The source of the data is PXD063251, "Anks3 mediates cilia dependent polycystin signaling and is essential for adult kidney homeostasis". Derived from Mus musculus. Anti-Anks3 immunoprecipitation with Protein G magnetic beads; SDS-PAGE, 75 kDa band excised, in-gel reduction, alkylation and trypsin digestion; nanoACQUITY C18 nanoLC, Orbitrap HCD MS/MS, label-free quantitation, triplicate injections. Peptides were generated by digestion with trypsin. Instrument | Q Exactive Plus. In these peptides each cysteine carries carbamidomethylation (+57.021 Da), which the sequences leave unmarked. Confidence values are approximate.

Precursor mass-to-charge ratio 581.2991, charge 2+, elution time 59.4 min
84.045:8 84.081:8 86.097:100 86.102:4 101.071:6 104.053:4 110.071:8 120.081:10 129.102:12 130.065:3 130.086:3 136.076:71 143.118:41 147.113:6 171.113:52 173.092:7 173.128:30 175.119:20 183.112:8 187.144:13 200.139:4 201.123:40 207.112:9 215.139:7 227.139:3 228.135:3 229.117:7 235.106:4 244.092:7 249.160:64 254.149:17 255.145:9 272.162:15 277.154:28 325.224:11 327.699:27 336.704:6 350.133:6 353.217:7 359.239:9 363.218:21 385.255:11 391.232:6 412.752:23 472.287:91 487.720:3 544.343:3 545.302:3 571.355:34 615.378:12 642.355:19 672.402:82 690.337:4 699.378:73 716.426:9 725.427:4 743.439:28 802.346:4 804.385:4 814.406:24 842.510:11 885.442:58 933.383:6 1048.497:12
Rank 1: IYADGPGEALR
ID confidence: 99%
Mods: none
Share of listed intensity explained: 40%
Bonds covered: 8 of 10
Protein match: ATP-dependent RNA helicase DDX3X (Ddx3x, Q62167)
Location: 242-252
Taxon: Mus musculus
Measured neutral mass: 1160.584 Da
Peak assignments:
84.045 imm E-H2O
86.097 imm L/I
136.076 imm Y
175.119 y1
244.092 internal ADG
249.160 a2
277.154 b2
350.133 internal YAD
359.239 y3
545.302 y5
642.355 y6
699.378 y7
814.406 y8
885.442 y9
1048.497 y10